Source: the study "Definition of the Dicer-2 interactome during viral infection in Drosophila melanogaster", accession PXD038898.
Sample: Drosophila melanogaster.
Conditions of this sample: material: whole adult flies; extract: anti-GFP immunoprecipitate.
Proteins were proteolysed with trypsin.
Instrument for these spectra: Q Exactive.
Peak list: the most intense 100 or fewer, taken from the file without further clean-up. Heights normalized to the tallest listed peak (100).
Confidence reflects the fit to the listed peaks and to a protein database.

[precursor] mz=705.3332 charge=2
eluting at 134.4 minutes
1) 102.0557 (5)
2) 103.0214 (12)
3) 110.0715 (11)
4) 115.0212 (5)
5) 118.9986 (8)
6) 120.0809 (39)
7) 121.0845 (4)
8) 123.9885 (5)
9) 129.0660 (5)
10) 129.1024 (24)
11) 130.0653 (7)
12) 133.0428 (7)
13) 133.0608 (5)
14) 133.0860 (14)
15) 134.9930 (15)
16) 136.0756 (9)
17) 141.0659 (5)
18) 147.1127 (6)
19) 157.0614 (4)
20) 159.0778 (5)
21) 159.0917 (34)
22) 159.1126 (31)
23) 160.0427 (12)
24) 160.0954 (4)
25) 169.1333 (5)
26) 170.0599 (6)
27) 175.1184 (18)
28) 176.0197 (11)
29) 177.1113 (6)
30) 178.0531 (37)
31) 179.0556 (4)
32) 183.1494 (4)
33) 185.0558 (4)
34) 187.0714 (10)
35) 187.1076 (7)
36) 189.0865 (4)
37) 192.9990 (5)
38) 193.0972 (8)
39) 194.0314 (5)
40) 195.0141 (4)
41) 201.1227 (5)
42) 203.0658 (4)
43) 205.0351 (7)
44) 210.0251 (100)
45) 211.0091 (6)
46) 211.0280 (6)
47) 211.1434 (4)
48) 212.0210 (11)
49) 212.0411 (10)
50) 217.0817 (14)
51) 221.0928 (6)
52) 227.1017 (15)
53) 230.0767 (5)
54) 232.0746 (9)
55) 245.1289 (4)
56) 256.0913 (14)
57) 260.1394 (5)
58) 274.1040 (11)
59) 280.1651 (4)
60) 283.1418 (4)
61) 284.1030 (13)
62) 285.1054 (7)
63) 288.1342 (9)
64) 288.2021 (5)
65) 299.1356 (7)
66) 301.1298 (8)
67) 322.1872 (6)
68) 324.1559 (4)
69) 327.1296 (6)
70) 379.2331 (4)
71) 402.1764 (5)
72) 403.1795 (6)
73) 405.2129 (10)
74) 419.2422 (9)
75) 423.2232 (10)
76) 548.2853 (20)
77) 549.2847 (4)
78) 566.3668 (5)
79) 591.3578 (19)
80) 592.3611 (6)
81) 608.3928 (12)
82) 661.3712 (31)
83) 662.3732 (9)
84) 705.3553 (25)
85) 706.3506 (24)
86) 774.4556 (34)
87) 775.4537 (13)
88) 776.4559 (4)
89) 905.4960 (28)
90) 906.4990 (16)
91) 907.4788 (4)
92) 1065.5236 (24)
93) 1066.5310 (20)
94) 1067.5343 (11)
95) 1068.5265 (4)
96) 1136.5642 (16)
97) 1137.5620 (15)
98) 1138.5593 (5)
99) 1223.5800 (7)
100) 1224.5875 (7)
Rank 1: AN(+0.98)SAC(+57.02)MLIEMLR
How sure: confident, 98%
Modifications: deamidation on N2 and carbamidomethylation on C5 | Molecular formula: C57H100N16O19S3 | Error: +0.4 ppm | Matched intensity: 31% | Backbone bonds with an ion: 10 of 11 | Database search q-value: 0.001 | Residues whose order the peaks leave open: A1-N2
Fragment annotation:
mz,ion
102.06,imm(E)
133.04,imm(C(cam))
159.08,a2
175.12,y1
187.07,b2
256.09,b3-H2O
274.10,b3
288.20,y2
327.13,b4-H2O
419.24,y3
548.29,y4
549.28,y4 isotope
661.37,y5
662.37,y5 isotope
774.46,y6
775.45,y6 isotope
776.46,y6 2nd isotope
905.50,y7
906.50,y7 isotope
1065.52,y8
1066.53,y8 isotope
1067.53,y8 2nd isotope
1136.56,y9
1137.56,y9 isotope
1138.56,y9 2nd isotope
1223.58,y10
1224.59,y10 isotope